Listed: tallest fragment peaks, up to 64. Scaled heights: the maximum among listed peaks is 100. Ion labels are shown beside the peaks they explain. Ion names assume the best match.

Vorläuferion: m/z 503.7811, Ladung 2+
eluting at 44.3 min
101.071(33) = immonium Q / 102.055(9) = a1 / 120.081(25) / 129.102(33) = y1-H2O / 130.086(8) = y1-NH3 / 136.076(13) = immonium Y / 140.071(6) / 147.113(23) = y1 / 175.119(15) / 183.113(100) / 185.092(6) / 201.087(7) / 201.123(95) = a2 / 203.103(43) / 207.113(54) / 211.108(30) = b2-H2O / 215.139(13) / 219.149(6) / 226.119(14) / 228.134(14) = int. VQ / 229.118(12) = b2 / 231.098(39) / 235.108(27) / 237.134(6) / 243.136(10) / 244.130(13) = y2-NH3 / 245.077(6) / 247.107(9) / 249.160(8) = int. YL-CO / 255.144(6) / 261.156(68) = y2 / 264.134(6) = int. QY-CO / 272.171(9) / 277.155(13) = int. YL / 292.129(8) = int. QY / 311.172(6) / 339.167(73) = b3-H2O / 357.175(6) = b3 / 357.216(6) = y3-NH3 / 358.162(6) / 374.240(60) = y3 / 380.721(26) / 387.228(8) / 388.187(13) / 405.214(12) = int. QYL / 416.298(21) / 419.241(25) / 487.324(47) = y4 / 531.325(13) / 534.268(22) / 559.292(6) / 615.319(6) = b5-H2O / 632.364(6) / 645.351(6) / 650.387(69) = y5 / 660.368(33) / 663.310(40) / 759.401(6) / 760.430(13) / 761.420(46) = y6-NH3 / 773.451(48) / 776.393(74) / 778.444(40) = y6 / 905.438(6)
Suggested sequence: EVQYLLNK
Posterior probability: 0.99
Could also be: none close
PTMs: none
Precursor mass error: -1.8 ppm
Share of listed intensity explained: 49%
Cleavages seen: 6 of 7
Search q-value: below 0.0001
Protein's organism: Homo sapiens
Looks chimeric with: SFLEDIRK, charge 2, m/z 504.28; its peaks: b2 235.11, y3 416.30, y4 531.33, y5 660.37, y6 773.45

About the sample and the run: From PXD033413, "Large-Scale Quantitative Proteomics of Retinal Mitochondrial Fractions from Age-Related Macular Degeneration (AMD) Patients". Material from Homo sapiens was analysed. Conditions of this sample: material: retinal pigment epithelium, organelle-enriched fraction; clinical group: no AMD (Minnesota Grading System stage 1). Digestion enzyme: trypsin. Source instrument: Orbitrap Fusion Lumos.